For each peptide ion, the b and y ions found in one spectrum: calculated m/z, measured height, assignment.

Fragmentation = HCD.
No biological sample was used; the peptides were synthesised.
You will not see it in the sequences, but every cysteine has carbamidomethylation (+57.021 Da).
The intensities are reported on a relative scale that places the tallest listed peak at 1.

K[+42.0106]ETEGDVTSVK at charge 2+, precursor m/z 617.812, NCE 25
935.468=1.000 [y(9)]
300.155=0.570 [b(2)]
705.378=0.260 [y(7)]
834.420=0.180 [y(8)]
401.203=0.140 [b(3)]
1064.511=0.140 [y(10)]
434.261=0.100 [y(4)]
147.113=0.090 [y(1)]
333.213=0.070 [y(3)]
530.246=0.070 [b(4)]
533.329=0.070 [y(5)]
246.181=0.050 [y(2)]
702.294=0.050 [b(6)]
801.362=0.040 [b(7)]
648.356=0.020 [y(6)]

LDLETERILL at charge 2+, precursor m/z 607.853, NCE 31
873.504=1.000 [y(7)]
744.461=0.990 [y(6)]
986.588=0.820 [y(8)]
229.118=0.620 [b(2)]
1101.615=0.510 [y(9)]
970.520=0.440 [b(8)]
132.102=0.410 [y(1)]
857.436=0.410 [b(7)]
342.202=0.260 [b(3)]
1083.604=0.250 [b(9)]
245.186=0.230 [y(2)]
429.222=0.170 [b(7)++]

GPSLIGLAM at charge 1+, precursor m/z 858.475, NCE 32
355.198=1.000 [b(4)]
242.114=0.638 [b(3)]
525.303=0.600 [b(6)]
468.282=0.562 [b(5)]
709.424=0.325 [b(8)]
638.387=0.238 [b(7)]
221.095=0.162 [y(2)]
504.285=0.162 [y(5)]
155.081=0.137 [b(2)]

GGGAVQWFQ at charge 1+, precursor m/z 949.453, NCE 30
243.109=1.000 [b(4)]
342.177=0.800 [b(5)]
656.315=0.650 [b(7)]
294.145=0.600 [y(2)]
147.076=0.460 [y(1)]
470.236=0.400 [b(6)]
480.224=0.260 [y(3)]
803.383=0.250 [b(8)]
608.283=0.170 [y(4)]
172.072=0.140 [b(3)]

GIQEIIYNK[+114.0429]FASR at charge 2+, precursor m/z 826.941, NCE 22
1112.585=1.000 [y(8)]
999.501=0.920 [y(7)]
541.298=0.560 [b(5)]
428.214=0.460 [b(4)]
836.437=0.430 [y(6)]
741.889=0.400 [y(11)++]
654.382=0.390 [b(6)]
1225.669=0.260 [y(9)]
817.445=0.220 [b(7)]
262.151=0.200 [y(2)]
480.257=0.200 [y(4)]
299.171=0.180 [b(3)]
333.188=0.180 [y(3)]
1354.711=0.180 [y(10)]
722.394=0.150 [y(5)]
1391.732=0.120 [b(11)]
1173.626=0.110 [b(9)]
175.119=0.080 [y(1)]
677.859=0.070 [y(10)++]
798.431=0.070 [y(12)++]
1320.695=0.070 [b(10)]
931.488=0.050 [b(8)]
1478.764=0.050 [b(12)]
171.113=0.040 [b(2)]
613.338=0.030 [y(9)++]
1482.770=0.020 [y(11)]

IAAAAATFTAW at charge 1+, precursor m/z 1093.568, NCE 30
398.240=1.000 [b(5)]
327.203=0.859 [b(4)]
469.277=0.605 [b(6)]
256.166=0.549 [b(3)]
205.097=0.521 [y(1)]
570.325=0.366 [b(7)]
276.134=0.296 [y(2)]
377.182=0.197 [y(3)]
818.441=0.197 [b(9)]
717.393=0.183 [b(8)]
185.128=0.155 [b(2)]